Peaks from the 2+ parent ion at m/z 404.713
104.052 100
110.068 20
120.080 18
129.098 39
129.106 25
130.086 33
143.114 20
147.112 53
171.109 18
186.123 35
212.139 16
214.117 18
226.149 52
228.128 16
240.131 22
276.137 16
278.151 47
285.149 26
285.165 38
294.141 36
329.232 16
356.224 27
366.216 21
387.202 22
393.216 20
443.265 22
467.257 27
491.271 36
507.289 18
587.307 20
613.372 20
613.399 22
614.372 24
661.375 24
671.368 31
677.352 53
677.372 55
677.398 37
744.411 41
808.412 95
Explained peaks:
  147.112 y1 +K
  278.151 y2 +M
  491.271 y4 +NV
  661.375 y6 +GI
  130.086 y1-NH3
  104.052 Imm-M
Peptide: M(+15.99)GINVMK
Confidence: 0.75
Next best: MGINVM(+15.99)K (0.20)
Positional isomers that this scan does not fully resolve.
Taxon: Mus musculus; Observed mass: 807.411 Da

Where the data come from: The analysed material came from Mus musculus. The digestion used trypsin. Instrument of acquisition: TripleTOF 5600.